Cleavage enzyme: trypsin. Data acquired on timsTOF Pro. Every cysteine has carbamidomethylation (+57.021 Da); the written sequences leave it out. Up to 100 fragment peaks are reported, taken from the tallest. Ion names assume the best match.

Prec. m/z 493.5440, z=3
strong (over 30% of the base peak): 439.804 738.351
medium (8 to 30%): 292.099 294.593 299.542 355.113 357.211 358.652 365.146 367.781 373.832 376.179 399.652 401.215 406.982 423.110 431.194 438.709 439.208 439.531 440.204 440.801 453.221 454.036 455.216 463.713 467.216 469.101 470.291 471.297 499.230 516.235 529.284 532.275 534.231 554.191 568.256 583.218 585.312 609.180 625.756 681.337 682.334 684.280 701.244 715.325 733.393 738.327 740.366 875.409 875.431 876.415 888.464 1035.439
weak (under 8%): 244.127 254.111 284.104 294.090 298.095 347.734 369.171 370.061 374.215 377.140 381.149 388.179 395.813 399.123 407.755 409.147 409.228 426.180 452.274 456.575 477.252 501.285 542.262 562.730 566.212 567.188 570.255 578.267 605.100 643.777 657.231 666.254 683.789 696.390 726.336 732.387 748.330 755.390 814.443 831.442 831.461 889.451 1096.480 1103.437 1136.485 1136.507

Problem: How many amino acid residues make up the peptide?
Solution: 12 residues in total.

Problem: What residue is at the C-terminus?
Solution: Arginine, R.

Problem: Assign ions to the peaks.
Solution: 453.221 [y3]; 568.256 [y4]; 681.337 [y5]; 738.351 [y6]; 875.409 [y7]; 1035.439 [y8]; 1136.507 [y9]; 399.652 [b7(2+)]; 625.756 [y10-NH3(2+)]; 426.180 [b4-H2O]; 876.415 [y7 isotope]

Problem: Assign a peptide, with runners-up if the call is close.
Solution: PNMTCHGIDFMR
Match confidence: 0.99

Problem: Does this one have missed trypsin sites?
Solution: None present.